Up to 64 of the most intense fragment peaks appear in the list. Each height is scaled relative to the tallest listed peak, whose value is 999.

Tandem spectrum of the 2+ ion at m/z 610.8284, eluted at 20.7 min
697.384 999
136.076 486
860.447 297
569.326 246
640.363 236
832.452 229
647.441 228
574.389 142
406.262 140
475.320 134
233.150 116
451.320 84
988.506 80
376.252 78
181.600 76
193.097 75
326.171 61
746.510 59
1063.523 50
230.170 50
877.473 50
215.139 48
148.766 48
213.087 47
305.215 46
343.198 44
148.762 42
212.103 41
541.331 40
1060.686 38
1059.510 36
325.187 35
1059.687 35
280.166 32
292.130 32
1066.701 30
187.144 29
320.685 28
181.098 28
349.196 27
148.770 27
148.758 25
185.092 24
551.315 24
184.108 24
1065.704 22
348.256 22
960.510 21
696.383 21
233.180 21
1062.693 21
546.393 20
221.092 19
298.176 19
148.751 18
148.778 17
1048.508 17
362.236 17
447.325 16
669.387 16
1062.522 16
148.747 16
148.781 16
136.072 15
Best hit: (+304.21)-TYAGYQTL
Probability: 95%
Mods: a TMTpro tag on the N-terminus
Calculated monoisotopic mass: 1219.6409 Da
Matched intensity: 63%
Order not fixed by the main ion series: T7-L8
Matched peaks: 697.384 b4, 136.076 immonium Y, 860.447 b5, 569.326 b2, 640.363 b3, 832.452 a5, 406.262 b1, 233.150 y2, 988.506 b6, 193.097 internal-GY-CO, 215.139 y2-H2O, 305.215 intact tag, 343.198 y3-H2O, 541.331 a2, 292.130 internal-YQ, 551.315 b2-H2O, 960.510 a6, 221.092 internal-GY, 669.387 a4

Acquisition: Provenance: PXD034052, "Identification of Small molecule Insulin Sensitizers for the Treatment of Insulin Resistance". Sample from Mus musculus. Experimental condition: multiplex: pooled TMTpro-16plex channels of mixed experimental conditions. Digestion: trypsin. Fragmentation by HCD; spectra measured on Orbitrap Eclipse.